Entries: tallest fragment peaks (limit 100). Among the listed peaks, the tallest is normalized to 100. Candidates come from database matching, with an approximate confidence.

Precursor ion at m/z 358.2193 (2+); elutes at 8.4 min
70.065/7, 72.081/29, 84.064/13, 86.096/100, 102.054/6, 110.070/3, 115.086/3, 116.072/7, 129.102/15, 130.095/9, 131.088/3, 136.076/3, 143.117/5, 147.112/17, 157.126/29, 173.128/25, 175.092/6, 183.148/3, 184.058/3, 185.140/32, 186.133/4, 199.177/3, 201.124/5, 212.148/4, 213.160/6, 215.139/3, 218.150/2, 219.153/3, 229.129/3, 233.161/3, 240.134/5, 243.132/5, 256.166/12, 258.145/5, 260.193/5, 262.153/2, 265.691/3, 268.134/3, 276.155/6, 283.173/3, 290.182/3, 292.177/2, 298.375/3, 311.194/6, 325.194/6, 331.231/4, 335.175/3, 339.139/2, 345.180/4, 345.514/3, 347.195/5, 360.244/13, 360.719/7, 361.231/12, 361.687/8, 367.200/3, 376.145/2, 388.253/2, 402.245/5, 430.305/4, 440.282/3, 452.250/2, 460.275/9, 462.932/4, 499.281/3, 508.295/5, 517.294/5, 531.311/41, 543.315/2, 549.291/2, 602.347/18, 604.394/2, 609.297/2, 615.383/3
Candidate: LAALAEK [almost certain, 99%]
Elemental formula: C32H58N8O10
Calculated monoisotopic mass: 714.4276 Da
Mass error: -4.9 ppm
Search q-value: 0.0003
Protein match: Orotidine 5'-phosphate decarboxylase (pyrF, A0A7L9G987)
Protein positions: 145-151
Precursor neutral mass: 714.424 Da
Order not shown by the fragments: none
Annotated peaks: 86.096 is imm(L/I), 531.311 is y5, 602.347 is y6, 147.112 is y1, 129.102 is y1-H2O, 256.166 is b3, 460.275 is y4, 276.155 is y2, 102.054 is imm(E), 258.145 is y2-H2O, 347.195 is y3, 440.282 is b5

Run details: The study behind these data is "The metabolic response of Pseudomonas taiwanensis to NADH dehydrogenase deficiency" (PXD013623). The sample was sourced from Pseudomonas taiwanensis. The sample: strain: VLB120; material: cells. Cleaved with trypsin. The peptides were measured on 6550 iFunnel Q-TOF LC/MS.